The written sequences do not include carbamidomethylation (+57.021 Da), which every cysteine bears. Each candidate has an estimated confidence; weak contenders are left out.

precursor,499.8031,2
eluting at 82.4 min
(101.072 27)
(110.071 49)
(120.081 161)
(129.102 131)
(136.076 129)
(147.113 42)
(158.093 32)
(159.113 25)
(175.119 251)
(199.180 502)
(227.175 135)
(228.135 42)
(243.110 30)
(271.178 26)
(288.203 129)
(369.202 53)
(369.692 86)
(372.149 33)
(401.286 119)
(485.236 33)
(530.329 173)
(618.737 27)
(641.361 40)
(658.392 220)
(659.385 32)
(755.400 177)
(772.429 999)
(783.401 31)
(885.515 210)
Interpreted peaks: 175.119 [y1]; 288.203 [y2]; 401.286 [y3]; 530.329 [y4]; 658.392 [y5]; 772.429 [y6]; 885.515 [y7]; 227.175 [b2]; 158.093 [y1-NH3]; 271.178 [y2-NH3]; 641.361 [y5-NH3]; 755.400 [y6-NH3]; 199.180 [a2]; 228.135 [internal LN]; 243.110 [internal NQ]; 372.149 [internal NQE]; 485.236 [internal LNQE]; 101.072 [immonium Q]
Possible sequences:
1. LLNQEILR (prob. 99%)
Mods: none | Error: -0.4 ppm | Intensity explained: 81% | Cleavages seen: 7 of 7 | Measured neutral mass: 997.592 Da | Stretches of unproven order: none

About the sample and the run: Digestion enzyme: trypsin. Analysis was carried out on Q Exactive.